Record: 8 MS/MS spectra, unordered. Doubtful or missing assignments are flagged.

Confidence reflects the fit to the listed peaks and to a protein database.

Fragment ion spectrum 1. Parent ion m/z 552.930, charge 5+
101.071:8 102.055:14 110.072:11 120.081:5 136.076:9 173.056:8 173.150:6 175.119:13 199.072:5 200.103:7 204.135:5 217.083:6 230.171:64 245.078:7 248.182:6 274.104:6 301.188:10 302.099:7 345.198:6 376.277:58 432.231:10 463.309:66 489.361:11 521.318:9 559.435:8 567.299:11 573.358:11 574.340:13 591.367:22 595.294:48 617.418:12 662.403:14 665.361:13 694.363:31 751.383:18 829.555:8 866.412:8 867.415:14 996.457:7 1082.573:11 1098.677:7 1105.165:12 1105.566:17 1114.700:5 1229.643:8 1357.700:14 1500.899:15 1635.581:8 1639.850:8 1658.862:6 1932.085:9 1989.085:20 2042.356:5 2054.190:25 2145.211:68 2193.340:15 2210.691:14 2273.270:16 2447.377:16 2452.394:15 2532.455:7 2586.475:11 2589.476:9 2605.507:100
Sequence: [TMT6plex]-K[TMT6plex]LEERPVNK[TMT6plex]C[Carbamidomethyl]SDQIK[TMT6plex] (0.75); or none of these (0.25)
Labelled peaks: 230.17 -> cleaved tag; 376.28 -> y1; 102.06 -> imm(E); 617.42 -> y3; 489.36 -> y2; 1932.09 -> y12; 559.44 -> a1; 829.56 -> b3; 101.07 -> imm(Q); 1114.70 -> b5

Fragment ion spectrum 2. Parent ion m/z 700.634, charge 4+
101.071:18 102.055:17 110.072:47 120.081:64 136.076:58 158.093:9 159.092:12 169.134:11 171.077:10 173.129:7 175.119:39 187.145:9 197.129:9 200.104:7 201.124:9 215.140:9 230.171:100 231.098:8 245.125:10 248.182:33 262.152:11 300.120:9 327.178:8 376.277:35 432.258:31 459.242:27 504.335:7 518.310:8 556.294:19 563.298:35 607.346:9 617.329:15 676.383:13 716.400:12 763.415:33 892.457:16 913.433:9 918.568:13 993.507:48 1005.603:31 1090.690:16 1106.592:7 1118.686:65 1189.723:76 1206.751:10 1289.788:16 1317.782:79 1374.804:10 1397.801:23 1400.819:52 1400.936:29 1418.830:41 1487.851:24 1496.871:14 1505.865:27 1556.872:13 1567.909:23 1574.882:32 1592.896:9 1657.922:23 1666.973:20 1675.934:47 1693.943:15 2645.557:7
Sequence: [TMT6plex]-TTK[TMT6plex]ESLAQTSSTITESLMGISR (0.99)
Labelled peaks: 230.17 -> cleaved tag; 1317.78 -> b8; 1189.72 -> b7; 1118.69 -> b6; 1400.82 -> b9-H2O; 993.51 -> y9; 1675.93 -> b12-H2O; 1418.83 -> b9; 175.12 -> y1; 563.30 -> y5; 763.42 -> y7; 1574.88 -> b11-H2O; 1005.60 -> b5; 1505.87 -> b10; 1487.85 -> b10-H2O; 101.07 -> imm(Q); 102.06 -> imm(E); 1090.69 -> a6; 892.46 -> y8; 1289.79 -> a8; 1693.94 -> b12; 676.38 -> y6; 918.57 -> b4; 262.15 -> y2; 245.13 -> y2-NH3; 215.14 -> int TI; 1592.90 -> b11; 197.13 -> int TI-H2O; 187.15 -> int TI-CO; 201.12 -> int SL; 158.09 -> y1-NH3; 231.10 -> int TE; 1106.59 -> y10; 200.10 -> int AQ; 173.13 -> int SL-CO

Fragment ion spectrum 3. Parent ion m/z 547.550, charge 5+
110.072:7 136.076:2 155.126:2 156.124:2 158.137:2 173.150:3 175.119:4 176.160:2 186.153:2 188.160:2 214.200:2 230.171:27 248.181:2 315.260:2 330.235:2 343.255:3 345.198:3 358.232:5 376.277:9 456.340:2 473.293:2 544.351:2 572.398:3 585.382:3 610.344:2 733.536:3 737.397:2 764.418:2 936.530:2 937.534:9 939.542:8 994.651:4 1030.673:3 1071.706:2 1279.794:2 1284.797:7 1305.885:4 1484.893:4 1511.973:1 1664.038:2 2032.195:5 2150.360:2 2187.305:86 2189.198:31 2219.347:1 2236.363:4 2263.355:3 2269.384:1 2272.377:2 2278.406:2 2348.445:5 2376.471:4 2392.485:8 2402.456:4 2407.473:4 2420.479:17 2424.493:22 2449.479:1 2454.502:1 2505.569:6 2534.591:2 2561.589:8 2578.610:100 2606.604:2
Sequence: none found

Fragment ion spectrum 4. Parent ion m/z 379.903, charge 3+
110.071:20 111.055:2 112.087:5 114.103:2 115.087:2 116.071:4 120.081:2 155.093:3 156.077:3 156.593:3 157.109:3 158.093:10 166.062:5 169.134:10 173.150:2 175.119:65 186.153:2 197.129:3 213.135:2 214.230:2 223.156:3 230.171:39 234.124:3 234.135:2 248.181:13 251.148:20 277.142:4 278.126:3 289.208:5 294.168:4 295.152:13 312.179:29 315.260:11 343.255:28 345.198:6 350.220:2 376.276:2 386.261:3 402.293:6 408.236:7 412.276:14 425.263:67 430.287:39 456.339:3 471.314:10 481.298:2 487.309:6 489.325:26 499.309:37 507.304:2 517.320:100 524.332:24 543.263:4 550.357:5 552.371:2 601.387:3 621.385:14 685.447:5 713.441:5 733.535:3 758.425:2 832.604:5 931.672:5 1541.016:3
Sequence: [TMT6plex]-LSSPVLHR (0.95)
Labelled peaks: 517.32 -> b3; 425.26 -> y3; 175.12 -> y1; 430.29 -> b2; 230.17 -> cleaved tag; 499.31 -> b3-H2O; 312.18 -> y2; 343.26 -> b1; 489.33 -> a3; 524.33 -> y4; 110.07 -> imm(H); 412.28 -> b2-H2O; 621.39 -> y5; 295.15 -> y2-NH3; 315.26 -> a1; 169.13 -> int PV-CO; 158.09 -> y1-NH3; 408.24 -> y3-NH3; 402.29 -> a2; 713.44 -> b5; 685.45 -> a5; 112.09 -> imm(R-NH3); 294.17 -> y2-H2O; 197.13 -> int PV; 156.59 -> y2++; 157.11 -> y1-H2O; 213.14 -> y3++; 507.30 -> y4-NH3; 350.22 -> int VLH

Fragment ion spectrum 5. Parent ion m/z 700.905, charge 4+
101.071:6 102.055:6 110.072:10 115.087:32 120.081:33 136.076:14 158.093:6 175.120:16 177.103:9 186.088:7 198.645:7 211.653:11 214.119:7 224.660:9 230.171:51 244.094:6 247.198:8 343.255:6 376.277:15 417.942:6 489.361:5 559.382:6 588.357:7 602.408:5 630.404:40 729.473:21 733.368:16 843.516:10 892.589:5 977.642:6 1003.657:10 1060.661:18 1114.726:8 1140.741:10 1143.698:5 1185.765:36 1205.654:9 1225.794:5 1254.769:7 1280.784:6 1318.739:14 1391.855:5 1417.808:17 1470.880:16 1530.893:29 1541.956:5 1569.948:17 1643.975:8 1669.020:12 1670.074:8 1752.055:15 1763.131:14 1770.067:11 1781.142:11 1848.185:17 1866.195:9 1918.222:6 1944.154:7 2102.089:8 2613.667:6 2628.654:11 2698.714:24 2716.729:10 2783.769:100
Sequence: [TMT6plex]-LSTVVNADQILVIK[TMT6plex]DGC[Carbamidomethyl]IVER (0.99)
Labelled peaks: 230.17 -> cleaved tag; 630.40 -> b4; 1530.89 -> y11; 729.47 -> b5; 1417.81 -> y10; 175.12 -> y1; 733.37 -> y6; 1318.74 -> y9; 843.52 -> b6; 1205.65 -> y8; 1643.98 -> y12; 343.26 -> b1; 102.06 -> imm(E); 101.07 -> imm(Q); 158.09 -> y1-NH3; 602.41 -> a4

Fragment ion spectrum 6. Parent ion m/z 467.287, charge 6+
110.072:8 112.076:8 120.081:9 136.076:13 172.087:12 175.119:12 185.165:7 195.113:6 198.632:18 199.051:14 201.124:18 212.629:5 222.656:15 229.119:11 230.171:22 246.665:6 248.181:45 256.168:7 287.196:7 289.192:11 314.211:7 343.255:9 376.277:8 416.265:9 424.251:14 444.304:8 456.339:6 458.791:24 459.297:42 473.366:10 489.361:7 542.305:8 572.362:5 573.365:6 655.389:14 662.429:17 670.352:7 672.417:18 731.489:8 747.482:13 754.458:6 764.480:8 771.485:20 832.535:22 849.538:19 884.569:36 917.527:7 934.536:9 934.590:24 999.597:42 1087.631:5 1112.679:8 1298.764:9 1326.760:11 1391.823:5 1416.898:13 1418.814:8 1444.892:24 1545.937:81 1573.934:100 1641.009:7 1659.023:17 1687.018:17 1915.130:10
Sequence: none found

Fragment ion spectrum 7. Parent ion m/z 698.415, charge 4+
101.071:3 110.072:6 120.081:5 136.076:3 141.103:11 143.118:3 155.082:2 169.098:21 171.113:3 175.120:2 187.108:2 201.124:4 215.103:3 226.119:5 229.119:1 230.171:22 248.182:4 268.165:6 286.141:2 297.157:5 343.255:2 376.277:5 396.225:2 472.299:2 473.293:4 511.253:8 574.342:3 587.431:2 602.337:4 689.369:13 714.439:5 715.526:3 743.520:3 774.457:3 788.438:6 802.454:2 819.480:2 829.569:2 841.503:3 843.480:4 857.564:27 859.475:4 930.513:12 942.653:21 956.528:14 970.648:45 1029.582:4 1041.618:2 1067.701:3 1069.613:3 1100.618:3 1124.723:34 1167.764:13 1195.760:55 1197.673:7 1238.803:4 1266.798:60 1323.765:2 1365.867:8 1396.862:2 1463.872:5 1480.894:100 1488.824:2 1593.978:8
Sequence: not identified

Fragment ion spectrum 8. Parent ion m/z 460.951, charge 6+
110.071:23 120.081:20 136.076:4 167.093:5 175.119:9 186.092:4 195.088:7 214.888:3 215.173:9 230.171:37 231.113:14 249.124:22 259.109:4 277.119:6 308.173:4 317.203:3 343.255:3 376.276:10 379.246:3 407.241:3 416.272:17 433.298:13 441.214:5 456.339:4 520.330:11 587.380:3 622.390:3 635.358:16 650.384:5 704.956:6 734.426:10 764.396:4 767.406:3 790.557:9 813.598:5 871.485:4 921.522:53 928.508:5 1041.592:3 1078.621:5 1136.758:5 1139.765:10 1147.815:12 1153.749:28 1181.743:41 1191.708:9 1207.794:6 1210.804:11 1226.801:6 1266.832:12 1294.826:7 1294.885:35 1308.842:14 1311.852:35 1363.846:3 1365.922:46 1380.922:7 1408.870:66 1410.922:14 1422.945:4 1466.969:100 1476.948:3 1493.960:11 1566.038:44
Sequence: no reliable match

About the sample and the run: The sample derives from Homo sapiens. Digestion of the proteins employed trypsin. Tandem mass spectra were obtained on Q Exactive HF-X. Note that fragments of known charge are reported as if singly charged.